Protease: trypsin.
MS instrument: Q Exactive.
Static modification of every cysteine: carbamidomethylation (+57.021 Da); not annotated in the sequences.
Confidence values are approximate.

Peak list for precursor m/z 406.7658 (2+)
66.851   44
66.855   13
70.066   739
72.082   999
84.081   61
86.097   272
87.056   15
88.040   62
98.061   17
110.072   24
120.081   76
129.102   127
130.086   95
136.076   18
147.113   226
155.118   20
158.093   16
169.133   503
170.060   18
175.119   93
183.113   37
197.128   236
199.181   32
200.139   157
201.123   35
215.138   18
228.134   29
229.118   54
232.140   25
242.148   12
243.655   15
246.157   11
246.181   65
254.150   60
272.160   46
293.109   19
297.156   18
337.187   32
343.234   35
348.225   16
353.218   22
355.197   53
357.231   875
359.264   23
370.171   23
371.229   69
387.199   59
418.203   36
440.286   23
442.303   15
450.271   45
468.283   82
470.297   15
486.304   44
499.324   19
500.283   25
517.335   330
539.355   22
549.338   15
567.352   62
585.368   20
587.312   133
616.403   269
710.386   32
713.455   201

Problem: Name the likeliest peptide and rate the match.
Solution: VPVGTLVK (99%)

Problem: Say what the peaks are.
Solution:
147.113 → y1
246.181 → y2
359.264 → y3
517.335 → y5
616.403 → y6
713.455 → y7
357.231 → y7++
197.128 → b2
353.218 → b4
567.352 → b6
129.102 → y1-H2O
130.086 → y1-NH3
442.303 → y4-H2O
499.324 → y5-H2O
348.225 → y7-H2O++
549.338 → b6-H2O
169.133 → a2
539.355 → a6
215.138 → int(TL)
254.150 → int(PVG)
272.160 → int(GTL)
355.197 → int(PVGT)
371.229 → int(VGTL)
468.283 → int(PVGTL)
70.066 → immonium P
72.082 → immonium V
84.081 → immonium K-NH3
86.097 → immonium L/I

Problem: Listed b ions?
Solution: b2, b4 and b6.

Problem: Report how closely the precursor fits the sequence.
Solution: m/z (calc) = 406.7656; error = +0.4 ppm.

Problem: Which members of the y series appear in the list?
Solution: y1, y2, y3, y5, y6 and y7.

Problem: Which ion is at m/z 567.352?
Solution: m/z 567.352 is identified as b6, representing the first 6 residues (VPVGTL), charge 1+.